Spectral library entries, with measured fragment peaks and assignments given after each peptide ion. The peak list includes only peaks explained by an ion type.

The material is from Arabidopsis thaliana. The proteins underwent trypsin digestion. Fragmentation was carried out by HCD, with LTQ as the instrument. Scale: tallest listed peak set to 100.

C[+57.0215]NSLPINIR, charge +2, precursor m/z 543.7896
	133.0426   21 a1
	175.1184   15 y1
	258.0545   9 b2-17
	275.0797   26 b2
	306.6935   7 y5^2+
	341.2173   35 internal INI
	344.1020   27 b3-18
	345.0872   10 b3-17
	362.1119   27 b3
	402.2413   5 y3
	457.1844   5 b4-18
	612.3821   100 y5
	725.4662   14 y6
	812.4961   25 y7
	926.5398   4 y8
Conf.: 99%

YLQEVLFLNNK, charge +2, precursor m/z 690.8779
	101.0712   38 immonium Q
	102.0552   21 immonium E
	120.0808   96 immonium F
	129.1022   32 y1-18
	130.0863   13 y1-17
	136.0755   100 immonium Y
	147.1126   26 y1
	249.1591   81 a2
	261.1580   23 y2
	277.1541   28 b2
	375.1966   33 y3
	405.2137   13 b3
	488.2739   20 y4
	543.8013   22 y9-18^2+
	635.3514   33 y5
	748.4337   31 y6
	847.5011   17 y7
	976.5308   21 y8
	1087.5657   15 y9-17
Conf.: 99%

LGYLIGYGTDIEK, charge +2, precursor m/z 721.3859
	102.0552   5 immonium E
	129.1020   16 y1-18
	130.0859   8 y1-17
	136.0754   100 immonium Y
	147.1125   17 y1
	171.1125   7 b2
	199.1798   16 internal LI-28
	201.1234   10 internal DI-28
	221.0914   6 internal GY
	227.1746   8 internal LI
	229.1171   10 internal DI
	249.1588   10 internal YL-28
	258.1441   5 y2-18
	277.1536   8 internal YL
	284.1952   5 internal LIG
	334.1752   66 b3
	389.2380   6 y3
	419.2646   21 a4
	447.2598   18 b4
	504.2684   6 y4
	645.3024   4 y6-17
	662.3352   13 y6
	825.3997   8 y7
	882.4179   52 y8
	995.5001   28 y9
	1108.5903   7 y10
Conf.: 99%